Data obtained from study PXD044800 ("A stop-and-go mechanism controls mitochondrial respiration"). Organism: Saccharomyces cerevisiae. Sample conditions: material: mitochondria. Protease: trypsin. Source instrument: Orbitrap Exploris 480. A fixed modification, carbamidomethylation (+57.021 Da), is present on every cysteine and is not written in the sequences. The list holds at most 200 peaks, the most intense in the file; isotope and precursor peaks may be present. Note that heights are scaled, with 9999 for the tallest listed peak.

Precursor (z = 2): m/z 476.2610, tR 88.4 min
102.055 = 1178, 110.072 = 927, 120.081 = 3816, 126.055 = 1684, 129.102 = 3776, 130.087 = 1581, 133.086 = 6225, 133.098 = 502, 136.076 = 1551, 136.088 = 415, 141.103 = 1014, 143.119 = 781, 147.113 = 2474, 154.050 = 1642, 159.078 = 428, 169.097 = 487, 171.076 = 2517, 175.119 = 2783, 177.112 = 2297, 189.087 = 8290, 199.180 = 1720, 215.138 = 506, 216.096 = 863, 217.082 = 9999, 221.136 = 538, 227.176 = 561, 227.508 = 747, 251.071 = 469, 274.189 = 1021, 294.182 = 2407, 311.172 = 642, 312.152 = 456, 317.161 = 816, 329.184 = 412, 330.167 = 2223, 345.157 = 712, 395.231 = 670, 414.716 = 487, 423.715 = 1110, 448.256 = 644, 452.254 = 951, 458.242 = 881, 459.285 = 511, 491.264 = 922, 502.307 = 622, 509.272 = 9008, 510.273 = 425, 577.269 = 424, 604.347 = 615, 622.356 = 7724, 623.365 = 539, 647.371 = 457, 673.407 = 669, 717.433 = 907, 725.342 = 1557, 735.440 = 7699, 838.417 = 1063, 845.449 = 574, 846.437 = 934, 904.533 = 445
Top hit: SELLGGTFK, 99%
Calculated mass: 950.5073 Da
Intensity explained: 64%
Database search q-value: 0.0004
Species: Saccharomyces cerevisiae
Measured neutral mass: 950.507 Da
Peptide ends: one end was not made by the enzyme
Explained peaks: 102.055 imm(E); 120.081 imm(F); 129.102 y1-H2O; 130.087 y1-NH3; 147.113 y1; 159.078 internal GT; 189.087 a2; 199.180 internal LL-CO; 216.096 internal GGT; 217.082 b2; 227.176 internal LL; 294.182 y2; 312.152 b3-H2O; 329.184 internal LGGT; 330.167 b3; 395.231 y3; 452.254 y4; 491.264 y5-H2O; 509.272 y5; 510.273 y5 M+1; 604.347 y6-H2O; 622.356 y6; 623.365 y6 M+1; 717.433 y7-H2O; 735.440 y7